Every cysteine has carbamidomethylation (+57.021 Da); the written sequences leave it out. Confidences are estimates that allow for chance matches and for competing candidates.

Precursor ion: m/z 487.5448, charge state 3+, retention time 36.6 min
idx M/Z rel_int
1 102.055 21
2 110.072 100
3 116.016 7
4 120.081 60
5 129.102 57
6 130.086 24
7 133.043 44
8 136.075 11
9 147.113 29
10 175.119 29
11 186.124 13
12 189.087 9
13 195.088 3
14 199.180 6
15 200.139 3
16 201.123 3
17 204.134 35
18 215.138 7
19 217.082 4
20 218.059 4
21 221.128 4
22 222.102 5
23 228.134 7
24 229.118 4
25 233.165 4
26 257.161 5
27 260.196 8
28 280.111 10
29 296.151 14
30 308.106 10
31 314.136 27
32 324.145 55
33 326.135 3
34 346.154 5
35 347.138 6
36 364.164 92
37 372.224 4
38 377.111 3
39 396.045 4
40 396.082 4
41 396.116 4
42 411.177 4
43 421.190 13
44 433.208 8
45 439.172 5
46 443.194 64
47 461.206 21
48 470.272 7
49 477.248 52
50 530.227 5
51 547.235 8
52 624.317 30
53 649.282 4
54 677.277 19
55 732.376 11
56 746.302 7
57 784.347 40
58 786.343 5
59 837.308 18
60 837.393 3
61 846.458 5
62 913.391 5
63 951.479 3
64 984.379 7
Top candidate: HWHSECFLCGK
ID confidence: 0.99
Close rivals: nothing close
Chemical formula: C64H89N19O17S2 | Calculated mass: 1459.6125 Da | Mass error: +0.0 ppm | Measured neutral mass: 1459.613 Da
Peaks accounted for:
* 110.072 = imm H
* 364.164 = y3
* 443.194 = b3-H2O
* 120.081 = imm F
* 129.102 = y1-H2O
* 324.145 = b2
* 477.248 = y4
* 133.043 = imm C(cam)
* 784.347 = y6
* 204.134 = y2
* 624.317 = y5
* 147.113 = y1
* 130.086 = y1-NH3
* 102.055 = imm E
* 461.206 = b3
* 677.277 = b5
* 837.308 = b6
* 296.151 = a2
* 421.190 = internal-CFL
* 186.124 = y2-H2O
* 308.106 = internal-CF
* 280.111 = internal-CF-CO
* 189.087 = internal-SE-CO
* 433.208 = a3
* 984.379 = b7
* 347.138 = y3-NH3
* 913.391 = y7
* 346.154 = y3-H2O
* 222.102 = b3-H2O^2
* 530.227 = b4-H2O
* 218.059 = internal-CG
* 217.082 = internal-SE
* 649.282 = a5
* 411.177 = internal-WHS
* 377.111 = internal-SEC

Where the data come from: Taxonomy: Schistosoma mansoni. Sample conditions: material: esophageal fragment; time: adult, 45 days after mouse infection. Proteolytic enzyme: trypsin.